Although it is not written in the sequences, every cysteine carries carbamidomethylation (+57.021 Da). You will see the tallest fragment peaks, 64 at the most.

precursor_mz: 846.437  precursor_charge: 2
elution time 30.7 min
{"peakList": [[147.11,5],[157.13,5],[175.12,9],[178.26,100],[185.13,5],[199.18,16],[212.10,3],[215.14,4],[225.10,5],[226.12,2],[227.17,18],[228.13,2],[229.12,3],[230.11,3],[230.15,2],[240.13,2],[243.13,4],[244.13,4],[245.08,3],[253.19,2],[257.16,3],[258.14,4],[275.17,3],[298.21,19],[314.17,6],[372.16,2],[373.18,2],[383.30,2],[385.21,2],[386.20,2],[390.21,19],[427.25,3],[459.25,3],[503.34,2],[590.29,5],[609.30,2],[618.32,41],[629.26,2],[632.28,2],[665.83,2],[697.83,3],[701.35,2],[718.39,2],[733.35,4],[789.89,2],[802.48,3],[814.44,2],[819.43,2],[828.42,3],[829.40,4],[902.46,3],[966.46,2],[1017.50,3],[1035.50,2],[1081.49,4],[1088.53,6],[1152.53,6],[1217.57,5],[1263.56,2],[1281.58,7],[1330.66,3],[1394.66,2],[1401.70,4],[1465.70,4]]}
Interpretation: ILALEADM[+15.9949]TKWEQK, 0.99
Chemical formula: C75H122N18O24S
Calculated mass: 1690.8600 Da
Intensity explained: 38%
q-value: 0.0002
Order taken from the database: W11-E12
Matched peaks:
y(1) 147.11
a(2) 199.18
b(2) 227.17
y(2)-18 257.16
y(2)-17 258.14
y(2) 275.17
b(3) 298.21
internal ALE 314.17
internal ALEA 385.21
y(3)-18 386.20
internal LALE 427.25
y(4) 590.29
y(10)-18^2 632.28
y(11)-64^2 665.83
y(11)^2 697.83
y(5)-17 701.35
y(5) 718.39
y(12)^2 733.35
y(13)^2 789.89
y(6) 819.43
y(7)-64 902.46
y(7) 966.46
y(8)-64 1017.50
y(8) 1081.49
y(9)-64 1088.53
y(9) 1152.53
y(10)-64 1217.57
y(10)-18 1263.56
y(10) 1281.58
y(11)-64 1330.66
y(11) 1394.66
y(12)-64 1401.70
y(12) 1465.70

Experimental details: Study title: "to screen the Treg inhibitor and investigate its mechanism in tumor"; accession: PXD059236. Sample organism: Homo sapiens. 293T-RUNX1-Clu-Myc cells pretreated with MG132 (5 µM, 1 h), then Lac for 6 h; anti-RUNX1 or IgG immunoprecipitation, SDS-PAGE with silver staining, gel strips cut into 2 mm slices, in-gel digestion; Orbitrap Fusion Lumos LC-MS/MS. Recorded for this sample: strain: HEK293T expressing RUNX1-Clu-Myc; genotype: overexpression of RUNX1-Clu-Myc; treatment: MG132 then Lanatoside C; dose: MG132 5 µM; time: MG132 1 h, then Lanatoside C 6 h. Proteins were proteolysed with trypsin. MS2 spectra: HCD, acquired on Orbitrap Fusion Lumos.